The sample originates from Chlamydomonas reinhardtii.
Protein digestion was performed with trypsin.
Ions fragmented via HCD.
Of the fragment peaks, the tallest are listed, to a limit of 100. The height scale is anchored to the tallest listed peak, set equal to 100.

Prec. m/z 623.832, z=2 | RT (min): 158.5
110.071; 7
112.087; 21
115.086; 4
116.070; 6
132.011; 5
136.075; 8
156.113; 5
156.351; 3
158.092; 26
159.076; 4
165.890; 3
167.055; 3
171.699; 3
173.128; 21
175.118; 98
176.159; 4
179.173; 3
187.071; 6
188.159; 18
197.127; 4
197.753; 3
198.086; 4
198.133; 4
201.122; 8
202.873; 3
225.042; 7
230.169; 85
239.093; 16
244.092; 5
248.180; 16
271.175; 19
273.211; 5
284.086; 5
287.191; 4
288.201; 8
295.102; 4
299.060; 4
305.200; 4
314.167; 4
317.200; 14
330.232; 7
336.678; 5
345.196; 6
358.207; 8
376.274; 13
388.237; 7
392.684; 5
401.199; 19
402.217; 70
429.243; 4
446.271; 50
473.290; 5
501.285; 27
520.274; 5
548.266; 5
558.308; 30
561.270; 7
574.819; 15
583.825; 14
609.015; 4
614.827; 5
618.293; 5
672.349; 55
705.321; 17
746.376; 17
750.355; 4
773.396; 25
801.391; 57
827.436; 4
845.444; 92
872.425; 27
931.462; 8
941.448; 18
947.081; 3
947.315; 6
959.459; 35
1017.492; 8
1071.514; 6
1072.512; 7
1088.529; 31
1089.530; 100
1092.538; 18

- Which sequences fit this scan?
  (+229.16)-GDVGNEASLR
Confidence: firm, 99%

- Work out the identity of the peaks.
  112.09 imm. R-NH3, 158.09 y1-NH3+, 159.08 internal AS, 173.13 internal SL-CO, 175.12 y1+, 201.12 internal SL, 230.17 tag ion, 244.09 internal NE, 271.18 y2-NH3+, 287.19 b1+, 288.20 y2+, 358.21 y3-NH3+, 401.20 internal EASL, 402.22 b2+, 429.24 y4-NH3+, 446.27 y4+, 473.29 a3+, 501.29 b3+, 558.31 b4+, 614.83 p-H2O++, 672.35 b5+, 746.38 y7+, 773.40 a6+, 801.39 b6+, 827.44 y8-H2O+, 845.44 y8+, 872.43 b7+, 931.46 a8+, 941.45 b8-H2O+, 959.46 b8+

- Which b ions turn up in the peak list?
  b1, b2, b3, b4, b5, b6, b7 and b8.